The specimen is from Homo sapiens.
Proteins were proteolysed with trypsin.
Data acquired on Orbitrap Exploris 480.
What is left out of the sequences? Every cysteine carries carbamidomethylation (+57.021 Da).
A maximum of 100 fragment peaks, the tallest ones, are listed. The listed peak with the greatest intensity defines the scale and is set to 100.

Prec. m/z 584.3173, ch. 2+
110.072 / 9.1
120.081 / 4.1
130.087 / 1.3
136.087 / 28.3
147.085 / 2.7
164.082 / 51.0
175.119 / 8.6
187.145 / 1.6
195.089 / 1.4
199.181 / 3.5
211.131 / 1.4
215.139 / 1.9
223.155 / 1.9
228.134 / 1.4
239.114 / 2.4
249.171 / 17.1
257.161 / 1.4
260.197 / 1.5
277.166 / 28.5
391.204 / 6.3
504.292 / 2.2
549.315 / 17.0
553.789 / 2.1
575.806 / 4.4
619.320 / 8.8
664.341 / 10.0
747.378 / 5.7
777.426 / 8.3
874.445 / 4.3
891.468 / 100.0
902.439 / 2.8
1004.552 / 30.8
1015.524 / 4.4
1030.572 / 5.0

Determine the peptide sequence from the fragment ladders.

The precursor, m/z 584.3173 with charge state 2+, has neutral mass 1166.620 Da.

y ladder, read from the C-terminal end, beginning with water plus a proton (19.018):
y1 175.119: +156.101 = R
y? 549.315: +374.196 = an unassigned stretch
y? 664.341: +115.026 = D
y? 777.426: +113.085 = L/I
y? 891.468: +114.042 = N
y? 1004.552: +113.084 = L/I
The gap from the last y ion to the whole peptide (MH+) is 163.08, which corresponds to possibly Y

b series, read from the N-terminus, starting from a proton (1.007):
b1 164.082: +163.075 = possibly Y
b2 277.166: +113.084 = L/I
b4 504.292: +227.126 = a gap that may be A + R, or L/I + N, or Q + V (this step gives no order)
b5 619.320: +115.028 = D
b6 747.378: +128.058 = Q
MH+ less water exceeds the last b ion by 402.24, corresponding to an unassigned stretch

Joining the ladders at b 747.378 and y 175.119: 246.14 = a gap that may be F + V (this step gives no order)

Putting the steps together: [163.075 Da]LNLDQ[246.14 Da]R. This is not a full sequence. L stands for leucine or isoleucine, which have the same mass.

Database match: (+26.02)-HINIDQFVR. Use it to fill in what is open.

163.075 = (+26.02)-H (calculated 163.075)
246.14 = FV (calculated 246.137)
Peptide mass: 1166.620 Da (calculated).

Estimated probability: 0.85
Identified fragments:
* 891.468 = y7
* 164.082 = b1
* 1004.552 = y8
* 277.166 = b2
* 136.087 = a1
* 249.171 = a2
* 549.315 = y4
* 664.341 = y5
* 110.072 = immonium H
* 619.320 = b5
* 175.119 = y1
* 777.426 = y6
* 747.378 = b6
* 575.806 = prec-17^2
* 874.445 = y7-17
* 120.081 = immonium F
* 504.292 = b4
* 228.134 = int. IN
* 257.161 = y2-17